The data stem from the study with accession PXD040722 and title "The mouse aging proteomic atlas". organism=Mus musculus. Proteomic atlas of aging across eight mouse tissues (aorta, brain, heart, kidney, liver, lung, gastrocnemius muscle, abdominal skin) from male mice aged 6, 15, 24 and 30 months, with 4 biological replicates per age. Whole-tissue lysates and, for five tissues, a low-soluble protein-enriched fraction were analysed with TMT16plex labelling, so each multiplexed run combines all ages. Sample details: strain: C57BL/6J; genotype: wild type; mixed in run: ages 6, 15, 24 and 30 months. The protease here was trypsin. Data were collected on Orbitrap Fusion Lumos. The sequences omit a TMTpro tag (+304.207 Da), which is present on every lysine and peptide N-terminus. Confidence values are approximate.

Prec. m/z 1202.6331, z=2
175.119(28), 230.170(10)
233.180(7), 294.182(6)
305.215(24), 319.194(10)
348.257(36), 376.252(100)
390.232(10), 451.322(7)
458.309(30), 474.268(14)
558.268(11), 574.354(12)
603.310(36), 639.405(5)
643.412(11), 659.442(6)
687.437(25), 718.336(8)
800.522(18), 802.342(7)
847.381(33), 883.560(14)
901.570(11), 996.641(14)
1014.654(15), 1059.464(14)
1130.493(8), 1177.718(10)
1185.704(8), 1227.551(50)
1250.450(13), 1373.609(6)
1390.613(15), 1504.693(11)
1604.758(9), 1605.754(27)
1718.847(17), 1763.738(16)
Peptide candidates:
#1 APTLLTLYPAPDEDEAVER, probability 99%
PTMs: only the fixed ones
Chemical formula: C101[13C]7H171N23[15N]2O36
Precursor mass error: +0.9 ppm
Intensity explained: 71%
Bond coverage: 14 of 18
Neutral mass: 2403.252 Da
Order taken from the database: P2-T3, P11-D12, A16-E18
Fragment ions:
175.119(28) <y1>, 230.170(10) <?>
233.180(7) <?>, 294.182(6) <?>
305.215(24) <cleaved tag>, 319.194(10) <?>
348.257(36) <a1>, 376.252(100) <b1>
390.232(10) <?>, 451.322(7) <?>
458.309(30) <?>, 474.268(14) <y4>
558.268(11) <?>, 574.354(12) <b3>
603.310(36) <y5>, 639.405(5) <PTLLTL internal>
643.412(11) <?>, 659.442(6) <a4>
687.437(25) <b4>, 718.336(8) <y6>
800.522(18) <b5>, 802.342(7) <?>
847.381(33) <y7>, 883.560(14) <b6-H2O>
901.570(11) <b6>, 996.641(14) <b7-H2O>
1014.654(15) <b7>, 1059.464(14) <y9>
1130.493(8) <y10>, 1177.718(10) <b8>
1185.704(8) <?>, 1227.551(50) <y11>
1250.450(13) <?>, 1373.609(6) <?>
1390.613(15) <y12>, 1504.693(11) <?>
1604.758(9) <y14>, 1605.754(27) <?>
1718.847(17) <?>, 1763.738(16) <?>